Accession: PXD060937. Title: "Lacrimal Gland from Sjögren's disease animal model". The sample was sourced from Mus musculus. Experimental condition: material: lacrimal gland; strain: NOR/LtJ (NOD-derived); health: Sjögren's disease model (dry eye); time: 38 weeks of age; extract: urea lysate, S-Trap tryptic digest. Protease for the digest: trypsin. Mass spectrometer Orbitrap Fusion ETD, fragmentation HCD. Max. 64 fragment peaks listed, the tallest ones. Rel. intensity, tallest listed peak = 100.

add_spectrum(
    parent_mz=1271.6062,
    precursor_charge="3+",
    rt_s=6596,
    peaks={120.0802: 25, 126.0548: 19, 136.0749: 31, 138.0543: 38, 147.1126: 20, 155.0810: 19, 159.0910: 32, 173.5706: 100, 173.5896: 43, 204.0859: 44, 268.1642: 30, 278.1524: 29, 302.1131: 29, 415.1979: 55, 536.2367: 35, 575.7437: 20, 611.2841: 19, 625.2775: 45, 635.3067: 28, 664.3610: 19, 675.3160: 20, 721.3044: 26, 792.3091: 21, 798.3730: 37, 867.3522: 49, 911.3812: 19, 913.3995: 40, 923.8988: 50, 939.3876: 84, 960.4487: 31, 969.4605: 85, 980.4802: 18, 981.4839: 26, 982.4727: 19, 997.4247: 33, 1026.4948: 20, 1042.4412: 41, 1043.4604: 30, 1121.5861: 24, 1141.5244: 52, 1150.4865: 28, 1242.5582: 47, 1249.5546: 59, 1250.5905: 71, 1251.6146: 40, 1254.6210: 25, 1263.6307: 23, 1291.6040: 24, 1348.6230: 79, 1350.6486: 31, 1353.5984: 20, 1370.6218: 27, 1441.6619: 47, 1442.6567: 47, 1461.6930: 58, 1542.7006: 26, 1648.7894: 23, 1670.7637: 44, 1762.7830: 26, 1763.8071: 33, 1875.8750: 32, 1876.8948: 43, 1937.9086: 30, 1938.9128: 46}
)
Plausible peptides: {"TEYSSSHFPNVVLWDLPGLGATAQTVEDYVEEMK": "99%"}
Mods: none
Elemental formula: C171H254N40O57S
Share of listed intensity explained: 60%
Bonds covered: 21 of 33
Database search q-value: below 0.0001
Measured neutral mass: 3811.797 Da
Peak labels: 120.0802 [F immonium], 136.0749 [Y immonium], 147.1126 [y1], 155.0810 [internal-PG], 159.0910 [W immonium], 268.1642 [internal-LPG], 278.1524 [y2], 302.1131 [internal-WD], 415.1979 [internal-LWD], 536.2367 [y4], 575.7437 [b10 2+], 625.2775 [b11 2+], 635.3067 [y5], 792.3091 [b7], 798.3730 [y6], 913.3995 [y7], 939.3876 [b8], 960.4487 [y18-H2O 2+], 969.4605 [y18 2+], 1042.4412 [y8], 1141.5244 [y9], 1150.4865 [b10], 1242.5582 [y10], 1249.5546 [b11], 1348.6230 [b12], 1353.5984 [y11-NH3], 1370.6218 [y11], 1441.6619 [y12], 1442.6567 [y12 M+1], 1461.6930 [b13], 1542.7006 [y13], 1670.7637 [y15], 1762.7830 [b15], 1875.8750 [b16], 1937.9086 [y18], 1938.9128 [y18 M+1]